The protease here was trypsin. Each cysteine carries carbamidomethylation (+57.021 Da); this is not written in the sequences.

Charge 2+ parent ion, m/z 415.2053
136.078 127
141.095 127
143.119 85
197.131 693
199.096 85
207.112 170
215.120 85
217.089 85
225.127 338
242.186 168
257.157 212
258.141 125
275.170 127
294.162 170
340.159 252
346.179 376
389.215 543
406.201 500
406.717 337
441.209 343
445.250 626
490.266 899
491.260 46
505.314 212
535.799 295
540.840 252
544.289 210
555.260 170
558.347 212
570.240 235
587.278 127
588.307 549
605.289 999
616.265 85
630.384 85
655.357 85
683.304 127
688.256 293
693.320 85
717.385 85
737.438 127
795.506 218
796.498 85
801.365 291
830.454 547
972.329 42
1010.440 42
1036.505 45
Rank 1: [-17.0265]-QIDTNQK
P(correct): 99%
Close rivals: none
Share of listed intensity explained: 45%; Stretches of unproven order: Q1-I2
Annotated peaks:
| m/z | ion |
|---|---|
| 275.170 | y2 |
| 389.215 | y3 |
| 490.266 | y4 |
| 605.289 | y5 |
| 225.127 | b2 |
| 340.159 | b3 |
| 441.209 | b4 |
| 555.260 | b5 |
| 683.304 | b6 |
| 258.141 | y2-17 |
| 587.278 | y5-18 |
| 207.112 | b2-18 |
| 197.131 | a2 |
| 406.201 | p-18(2+) |